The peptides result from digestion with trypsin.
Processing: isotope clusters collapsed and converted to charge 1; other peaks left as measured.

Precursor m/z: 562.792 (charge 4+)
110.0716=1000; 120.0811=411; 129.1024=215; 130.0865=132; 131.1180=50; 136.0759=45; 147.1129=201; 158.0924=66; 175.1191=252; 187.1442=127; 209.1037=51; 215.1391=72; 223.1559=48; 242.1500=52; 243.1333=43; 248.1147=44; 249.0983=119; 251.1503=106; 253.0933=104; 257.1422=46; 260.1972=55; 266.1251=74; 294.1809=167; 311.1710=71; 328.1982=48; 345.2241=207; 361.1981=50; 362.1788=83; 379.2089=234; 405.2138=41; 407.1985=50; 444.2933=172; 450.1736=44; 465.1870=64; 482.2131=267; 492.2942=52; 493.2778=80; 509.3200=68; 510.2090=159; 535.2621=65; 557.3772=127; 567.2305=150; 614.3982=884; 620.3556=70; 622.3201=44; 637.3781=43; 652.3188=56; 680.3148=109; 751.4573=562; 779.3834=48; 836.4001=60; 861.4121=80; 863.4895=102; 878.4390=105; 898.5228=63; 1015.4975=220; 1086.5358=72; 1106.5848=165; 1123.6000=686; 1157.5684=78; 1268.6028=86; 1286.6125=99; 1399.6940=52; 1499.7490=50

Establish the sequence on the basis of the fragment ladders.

Precursor record: m/z 562.792 | charge 4+ | neutral mass 2247.139 Da.

Start at 19.018 (water plus a proton) and follow the y series from the C-terminus:
y1 147.1129: +128.0951 = K
y2 294.1809: +147.0680 = F
y4 493.2778: +199.0969 = perhaps A + Q (order unknown)
y5 622.3201: +129.0423 = E
y7 878.4390: +256.1189 = tentatively Q + Q
y8 1015.4975: +137.0585 = H
y9 1086.5358: +71.0383 = A
y10 1157.5684: +71.0326 = A
y11 1286.6125: +129.0441 = E
y12 1399.6940: +113.0815 = L/I
From the end of the y ladder to the whole peptide (MH+): 848.45 = an open gap

The b-ion series, read from the N-terminus, with a start of 1.007 (one proton):
b2 242.1500: +241.1427 = perhaps L/I + Q (order unknown)
b3 379.2089: +137.0589 = H
b4 492.2942: +113.0853 = L/I
b5 620.3556: +128.0614 = Q

Joining the ladders at b 620.3556 and y 1399.6940: 229.10 = perhaps Q + T (order unknown)

Together the steps give (241.1427 Da)HLQ(229.10 Da)LEAAH(256.1189 Da)E(199.0969 Da)FK, with each open stretch written as its mass. Any L could be I.

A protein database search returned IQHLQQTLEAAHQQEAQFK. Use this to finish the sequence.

241.1427 = IQ (calculated 241.143)
229.10 = QT (calculated 229.106)
256.1189 = QQ (calculated 256.117)
199.0969 = AQ (calculated 199.096)
Whole peptide: calculated 2247.140 Da, measured 2247.139.

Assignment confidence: high, 99%
Peak assignments: imm. H at 110.0716, imm. F at 120.0811, b3 at 379.2089, y8 at 1015.4975, y1-H2O at 129.1024, y1 at 147.1129, y2 at 294.1809, y1-NH3 at 130.0865, y7 at 878.4390, y11 at 1286.6125, y11-H2O at 1268.6028, b3-NH3 at 362.1788, y4 at 493.2778, y7-NH3 at 861.4121, y10 at 1157.5684, y9 at 1086.5358, b5 at 620.3556, y9-NH3++ at 535.2621, b2 at 242.1500, b4 at 492.2942, y12 at 1399.6940, b3-H2O at 361.1981, y5 at 622.3201, y3-NH3 at 405.2138